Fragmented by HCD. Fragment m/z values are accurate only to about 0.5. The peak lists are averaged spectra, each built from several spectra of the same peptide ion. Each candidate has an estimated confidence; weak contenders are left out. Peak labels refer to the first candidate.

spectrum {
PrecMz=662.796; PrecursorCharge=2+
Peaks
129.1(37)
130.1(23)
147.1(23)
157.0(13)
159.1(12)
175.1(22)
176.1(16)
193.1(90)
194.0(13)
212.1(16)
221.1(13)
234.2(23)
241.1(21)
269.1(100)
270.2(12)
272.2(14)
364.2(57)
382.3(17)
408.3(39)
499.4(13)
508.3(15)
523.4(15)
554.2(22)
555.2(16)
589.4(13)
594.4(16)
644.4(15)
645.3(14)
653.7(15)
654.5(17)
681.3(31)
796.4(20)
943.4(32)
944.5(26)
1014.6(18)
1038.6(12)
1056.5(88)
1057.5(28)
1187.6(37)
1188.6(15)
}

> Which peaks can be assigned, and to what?
| m/z | ion |
|---|---|
| 147.1 | y1 +K |
| 234.2 | y2 +S |
| 408.3 | y4 +SS |
| 523.4 | y5 +D |
| 594.4 | y6 +A |
| 681.3 | y7 +S |
| 796.4 | y8 +D |
| 943.4 | y9 +F |
| 1056.5 | y10 +L |
| 1187.6 | y11 +M |
| 269.1 | b2 +HM |
| 382.3 | b3 +L |
| 644.4 | b5 +FD |
| 129.1 | y1-H2O |
| 1038.6 | y10-H2O |
| 364.2 | b3-H2O |
| 241.1 | a2 |
| 653.7 | precursor-H2O 2+ |
| 1057.5 | y10 13C |
| 1188.6 | y11 13C |

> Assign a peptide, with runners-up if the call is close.
HMLFDSADSSSK
Posterior probability: 0.99